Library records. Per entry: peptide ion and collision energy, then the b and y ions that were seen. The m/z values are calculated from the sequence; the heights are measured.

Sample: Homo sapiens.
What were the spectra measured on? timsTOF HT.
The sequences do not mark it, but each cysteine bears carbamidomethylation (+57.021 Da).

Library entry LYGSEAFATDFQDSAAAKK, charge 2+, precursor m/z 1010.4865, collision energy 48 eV
334.1761 23 b3
346.2449 77 y3
417.2820 59 y4
488.3191 62 y5
550.2507 32 b5
575.3511 65 y6
621.2878 71 b6
690.3781 48 y7
768.3563 96 b7
818.4366 100 y8
940.4411 100 b9
965.5051 56 y9
1080.5320 60 y10
1252.6168 31 y12
1470.7223 46 y14

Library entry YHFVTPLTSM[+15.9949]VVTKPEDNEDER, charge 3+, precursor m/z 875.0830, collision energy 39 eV
301.1295 100 b2
304.1616 23 y2
448.1979 25 b3
502.2018 29 y8++
547.2664 12 b4
616.7731 16 y10++
646.8208 30 b11++
648.3140 17 b5
662.2740 16 y5
696.3550 40 b12++
746.8788 60 b13++
810.9263 34 b14++
988.4675 15 y17++
1003.3963 30 y8
1038.9913 41 y18++
1088.5255 26 y19++
1160.5437 31 b20++
1162.0597 23 y20++
1232.5389 19 y10

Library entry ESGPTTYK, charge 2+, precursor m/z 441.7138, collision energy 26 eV
217.0819 6 b2
310.1761 63 y2
411.2238 39 y3
472.2038 7 b5
512.2715 55 y4
609.3243 53 y5
666.3457 100 y6
753.3777 36 y7

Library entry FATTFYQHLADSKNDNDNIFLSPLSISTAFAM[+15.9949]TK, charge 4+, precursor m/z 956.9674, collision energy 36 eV
466.2330 72 y4
613.3014 55 y5
641.8392 58 y12++
684.3385 46 y6
685.3552 44 y13++
785.3862 29 y7
815.4315 56 y15++
871.9735 39 y16++
872.4182 24 y8
927.4263 59 b16++
1041.9612 100 b18++
1098.5033 49 b19++
1172.0375 45 b20++
1185.6184 30 y11
1228.5795 40 b21++
1272.0955 65 b22++
1377.1639 36 b24++
1420.6799 62 b25++

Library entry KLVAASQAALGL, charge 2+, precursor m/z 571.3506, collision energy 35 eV
242.1863 4 b2
302.2074 9 y3
341.2547 7 b3
373.2445 2 y4
412.2918 28 b4
444.2816 1 y5
483.3289 27 b5
570.3610 15 b6
572.3402 1 y6
659.3723 1 y7
698.4196 60 b7
730.4094 1 y8
769.4567 81 b8
801.4465 1 y9
840.4938 100 b9
900.5149 1 y10
953.5778 13 b10
1010.5993 9 b11

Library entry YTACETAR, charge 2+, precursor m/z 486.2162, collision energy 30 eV
265.1183 44 b2
347.2037 29 y3
476.2463 49 y4
636.2770 29 y5
707.3141 100 y6
808.3618 42 y7

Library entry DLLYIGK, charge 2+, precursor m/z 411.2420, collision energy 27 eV
204.1343 100 y2
317.2183 51 y3
342.2024 51 b3
480.2816 41 y4
593.3657 43 y5

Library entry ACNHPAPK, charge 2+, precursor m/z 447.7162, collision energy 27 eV
244.1656 48 y2
315.2027 37 y3
412.2554 89 y4
483.1769 33 b4
549.3143 46 y5
580.2296 46 b5
651.2668 72 b6
663.3573 54 y6
748.3195 100 b7
823.3879 48 y7

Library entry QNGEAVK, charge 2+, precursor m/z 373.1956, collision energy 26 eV
246.1812 37 y2
317.2183 42 y3
429.1729 13 b4
446.2609 28 y4
500.2100 18 b5
503.2824 100 y5
599.2784 6 b6
617.3253 43 y6

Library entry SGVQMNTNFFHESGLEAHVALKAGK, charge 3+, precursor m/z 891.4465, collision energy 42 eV
275.1714 76 y3
372.1878 65 b4
403.2664 74 y4
412.2611 93 y8++
503.2282 92 b5
512.3009 42 y10++
516.3504 41 y5
587.3875 54 y6
686.4559 50 y7
718.3188 35 b7
740.3197 56 b13++
773.9205 79 y15++
823.5148 49 y8
847.4547 100 y16++
978.0103 84 y18++
1028.5342 76 y19++
1078.9945 27 b20++
1085.5557 28 y20++
1151.0759 76 y21++
1199.5841 77 b22++
1215.1051 50 y22++
1235.1027 48 b23++
1280.7321 25 y13